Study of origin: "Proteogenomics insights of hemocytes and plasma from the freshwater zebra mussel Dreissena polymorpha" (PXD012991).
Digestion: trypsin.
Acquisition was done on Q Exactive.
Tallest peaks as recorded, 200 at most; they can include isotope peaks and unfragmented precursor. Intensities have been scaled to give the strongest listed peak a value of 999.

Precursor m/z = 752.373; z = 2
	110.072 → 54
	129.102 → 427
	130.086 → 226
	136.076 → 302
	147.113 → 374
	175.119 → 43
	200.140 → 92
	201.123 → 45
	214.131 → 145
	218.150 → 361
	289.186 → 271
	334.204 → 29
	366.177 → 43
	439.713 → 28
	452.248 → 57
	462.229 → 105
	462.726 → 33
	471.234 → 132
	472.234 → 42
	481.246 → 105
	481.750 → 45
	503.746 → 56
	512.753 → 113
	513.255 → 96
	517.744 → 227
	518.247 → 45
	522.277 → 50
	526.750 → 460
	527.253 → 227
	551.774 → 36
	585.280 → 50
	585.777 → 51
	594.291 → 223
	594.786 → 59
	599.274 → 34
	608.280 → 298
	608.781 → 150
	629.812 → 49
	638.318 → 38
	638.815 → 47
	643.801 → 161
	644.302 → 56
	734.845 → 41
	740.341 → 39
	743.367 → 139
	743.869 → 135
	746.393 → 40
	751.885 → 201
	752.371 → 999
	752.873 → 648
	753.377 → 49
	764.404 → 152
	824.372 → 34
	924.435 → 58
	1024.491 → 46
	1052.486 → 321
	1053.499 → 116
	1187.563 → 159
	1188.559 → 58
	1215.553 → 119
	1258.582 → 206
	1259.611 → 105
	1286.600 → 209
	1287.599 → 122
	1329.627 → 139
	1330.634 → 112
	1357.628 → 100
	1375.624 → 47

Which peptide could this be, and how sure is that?
EVHRLEC(+57.02)QYAAK, 99%

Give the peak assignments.
y1	147.11
y2	218.15
y3	289.19
y4	452.25
y6	740.34
y10++	638.32
b3	366.18
b4	522.28
b6	764.40
b7	924.44
b8	1052.49
b8++	526.75
b9	1215.55
b9++	608.28
b10	1286.60
b10++	643.80
b11	1357.63
y1-H2O	129.10
y1-NH3	130.09
y2-H2O	200.14
b6-H2O	746.39
b8-H2O++	517.74
b9-H2O++	599.27
a2	201.12
a8	1024.49
a9	1187.56
a11	1329.63
prec-H2O++	743.37
prec++	752.37
immonium H	110.07
immonium Y	136.08
b8-H2O++ isotope	518.25
b8++ isotope	527.25
b9++ isotope	608.78
y10++ isotope	638.82
b10++ isotope	644.30
prec-H2O++ isotope	743.87
prec++ isotope	752.87
prec++ 2nd isotope	753.38
a9 isotope	1188.56
b10 isotope	1287.60
a11 isotope	1330.63

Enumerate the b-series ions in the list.
b3, b4, b6, b7, b8, b9, b10 and b11.